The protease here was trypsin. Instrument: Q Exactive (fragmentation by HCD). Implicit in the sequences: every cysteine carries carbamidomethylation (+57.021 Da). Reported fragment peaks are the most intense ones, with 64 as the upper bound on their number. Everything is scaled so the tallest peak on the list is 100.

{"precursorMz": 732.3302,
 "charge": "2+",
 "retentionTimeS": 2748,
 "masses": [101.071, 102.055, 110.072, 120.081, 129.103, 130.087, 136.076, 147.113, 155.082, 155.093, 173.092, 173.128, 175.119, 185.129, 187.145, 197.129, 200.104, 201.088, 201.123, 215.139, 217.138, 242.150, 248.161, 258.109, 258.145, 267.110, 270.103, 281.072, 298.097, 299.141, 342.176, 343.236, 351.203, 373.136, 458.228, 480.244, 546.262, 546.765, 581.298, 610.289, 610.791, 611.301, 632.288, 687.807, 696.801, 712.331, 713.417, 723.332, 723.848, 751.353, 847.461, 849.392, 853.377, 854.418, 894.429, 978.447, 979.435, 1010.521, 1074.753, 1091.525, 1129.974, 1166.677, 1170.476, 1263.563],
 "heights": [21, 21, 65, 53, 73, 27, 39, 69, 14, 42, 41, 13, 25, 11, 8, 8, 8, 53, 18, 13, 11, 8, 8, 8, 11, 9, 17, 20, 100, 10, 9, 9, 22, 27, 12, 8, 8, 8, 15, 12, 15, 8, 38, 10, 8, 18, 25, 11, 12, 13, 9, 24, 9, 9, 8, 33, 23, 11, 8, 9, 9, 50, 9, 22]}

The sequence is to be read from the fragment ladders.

Precursor at m/z 732.3302 and 2+, hence neutral mass 1462.646 Da.

From the C-terminus, the y series, with water plus one proton (19.018) as its origin:
y1 147.113: +128.095 = K
y3 351.203: +204.090 = tentatively F + G, order unknown
y4 480.244: +129.041 = E
y5 581.298: +101.054 = T
y6 712.331: +131.033 = M
y7 849.392: +137.061 = H
y8 978.447: +129.055 = E
y9 1091.525: +113.078 = L/I
y11 1263.563: +172.038 = tentatively D + G, order unknown
Last y ion to whole peptide (MH+): 200.09 = tentatively A + E, order unknown

Starting from a proton (1.007), the b series reads from the N-terminus:
b2 201.088: +200.081 = tentatively A + E, order unknown
b3 258.109: +57.021 = G
b4 373.136: +115.027 = D
b(n) 1170.476: +797.340 = unidentified residues
The whole peptide (MH+ - H2O) lies 275.17 above the last b ion, matching tentatively F + K, order unknown

Given the precursor mass, the b ion at 1170.476 and the y ion at 351.203 break bonds that are 57.02 apart: G
Given the precursor mass, the b ion at 1170.476 and the y ion at 147.113 break bonds that are 147.07 apart: F

These singly charged ions give only part of the sequence: (200.081 Da)GDLEHMTEGFK. Each L may be isoleucine.

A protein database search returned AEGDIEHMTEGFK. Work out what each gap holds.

Gap 200.081 -> AE (200.080)
Peptide mass: 1462.640 Da (calculated).

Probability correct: 99%
Labelled peaks: 102.055 -> imm. E, 110.072 -> imm. H, 120.081 -> imm. F, 129.103 -> y1-H2O, 130.087 -> y1-NH3, 147.113 -> y1, 173.092 -> a2, 201.088 -> b2, 258.109 -> b3, 267.110 -> internal EH, 351.203 -> y3, 373.136 -> b4, 480.244 -> y4, 546.262 -> y9^2, 546.765 -> y9^2 isotope, 581.298 -> y5, 632.288 -> y11^2, 687.807 -> y12-H2O^2, 696.801 -> y12^2, 712.331 -> y6, 723.332 -> precursor-H2O^2, 849.392 -> y7, 978.447 -> y8, 1091.525 -> y9, 1170.476 -> b11, 1263.563 -> y11